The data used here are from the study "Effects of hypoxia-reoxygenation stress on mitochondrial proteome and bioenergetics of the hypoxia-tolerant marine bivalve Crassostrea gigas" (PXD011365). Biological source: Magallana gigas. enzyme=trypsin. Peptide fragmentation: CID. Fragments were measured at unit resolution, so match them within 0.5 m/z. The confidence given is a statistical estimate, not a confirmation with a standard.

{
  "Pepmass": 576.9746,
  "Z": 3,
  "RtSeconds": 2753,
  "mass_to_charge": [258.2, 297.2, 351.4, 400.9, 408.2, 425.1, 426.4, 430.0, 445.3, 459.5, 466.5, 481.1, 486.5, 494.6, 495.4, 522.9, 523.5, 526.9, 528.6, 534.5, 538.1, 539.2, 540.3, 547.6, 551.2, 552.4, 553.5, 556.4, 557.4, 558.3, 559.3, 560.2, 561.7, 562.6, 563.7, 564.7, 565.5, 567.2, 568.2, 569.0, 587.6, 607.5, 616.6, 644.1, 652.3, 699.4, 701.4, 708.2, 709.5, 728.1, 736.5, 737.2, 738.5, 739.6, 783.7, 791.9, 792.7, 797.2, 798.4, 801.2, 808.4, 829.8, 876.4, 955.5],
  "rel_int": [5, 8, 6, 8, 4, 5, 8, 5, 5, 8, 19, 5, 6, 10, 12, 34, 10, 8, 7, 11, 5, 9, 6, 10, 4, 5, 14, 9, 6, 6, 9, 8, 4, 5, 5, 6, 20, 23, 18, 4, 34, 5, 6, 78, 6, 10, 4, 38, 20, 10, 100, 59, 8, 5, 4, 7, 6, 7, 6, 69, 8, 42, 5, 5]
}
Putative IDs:
- AGEGQLEIMVNKGNIR (99%)
Modifications: none; Calculated mass: 1727.8989 Da; Precursor error: +1.8 ppm
Peak annotations: 459.5 y4 | 701.4 y6 | 400.9 y7 2+ | 466.5 y8 2+ | 522.9 y9 2+ | 587.6 y10 2+ | 644.1 y11 2+ | 708.2 y12 2+ | 736.5 y13 2+ | 801.2 y14 2+ | 534.5 y14 3+ | 829.8 y15 2+ | 553.5 y15 3+ | 258.2 b3 | 556.4 b6 | 297.2 b4-H2O | 425.1 b5-H2O | 539.2 b6-NH3